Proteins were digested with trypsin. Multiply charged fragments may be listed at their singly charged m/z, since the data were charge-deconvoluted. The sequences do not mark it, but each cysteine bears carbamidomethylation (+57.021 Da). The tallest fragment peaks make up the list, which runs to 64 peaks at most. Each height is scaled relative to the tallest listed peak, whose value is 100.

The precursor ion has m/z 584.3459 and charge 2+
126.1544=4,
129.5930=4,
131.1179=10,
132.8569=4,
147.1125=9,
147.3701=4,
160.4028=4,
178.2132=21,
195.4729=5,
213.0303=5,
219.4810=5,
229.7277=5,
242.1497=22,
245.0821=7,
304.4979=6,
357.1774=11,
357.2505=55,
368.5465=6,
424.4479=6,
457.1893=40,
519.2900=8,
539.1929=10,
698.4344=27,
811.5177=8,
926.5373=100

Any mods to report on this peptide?
None to report.

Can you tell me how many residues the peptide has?
It contains 10 residues.

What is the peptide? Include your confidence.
{"LQDINARPIK": "very high, 99%"}

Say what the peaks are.
926.54 = y8, 357.25 = y3, 698.43 = y6, 242.15 = b2, 357.18 = b3, 147.11 = y1, 519.29 = y9-17^2, 811.52 = y7

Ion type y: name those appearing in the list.
y1, y3, y6, y7 and y8.

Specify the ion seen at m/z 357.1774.
The annotation at m/z 357.1774 is b3, which stands for the first 3 residues (LQD), charge 1+.

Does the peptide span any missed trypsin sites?
It has none.

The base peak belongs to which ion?
The peak at m/z 926.5373 is y8: the last 8 residues (DINARPIK), charge 1+.